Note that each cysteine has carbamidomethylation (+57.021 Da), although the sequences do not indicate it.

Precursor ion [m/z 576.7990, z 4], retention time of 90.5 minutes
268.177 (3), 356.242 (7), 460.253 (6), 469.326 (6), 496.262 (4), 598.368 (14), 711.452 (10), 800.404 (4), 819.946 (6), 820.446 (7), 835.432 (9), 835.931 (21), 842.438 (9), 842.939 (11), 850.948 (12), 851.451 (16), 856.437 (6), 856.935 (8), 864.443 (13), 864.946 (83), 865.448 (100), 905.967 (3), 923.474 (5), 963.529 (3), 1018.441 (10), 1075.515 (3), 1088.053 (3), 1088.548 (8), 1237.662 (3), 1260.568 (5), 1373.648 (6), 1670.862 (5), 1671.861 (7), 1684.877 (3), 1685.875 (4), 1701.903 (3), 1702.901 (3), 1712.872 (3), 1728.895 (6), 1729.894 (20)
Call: LHGGNLPGSLSGGIVHNSMEVTK (good)
Modifications: none
Formula: C98H162N30O32S
Intensity explained: 9%
Bonds covered: 6 of 22
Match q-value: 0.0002
Protein match: Rap1 GTPase-activating protein 2 (Rap1gap2, Q5SVL6)
Species: Mus musculus
Measured neutral mass: 2303.167 Da
Explained peaks: 1088.55 (c22²⁺ 13C); 460.25 (z4); 923.47 (c19²⁺); 496.26 (c5); 800.40 (z16²⁺); 1088.05 (c22²⁺); 268.18 (c2); 1712.87 (y17); 963.53 (c10)

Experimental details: The sample derives from Mus musculus. Recorded for this sample: run type: fraction series; strain: C57BL/6; material: hippocampus; extract: synaptosome fraction; treatment: DSSO cross-linking; fraction: SCX fraction 18. The digest was prepared with trypsin. Fragmentation by ETD; spectra measured on LTQ Orbitrap Elite.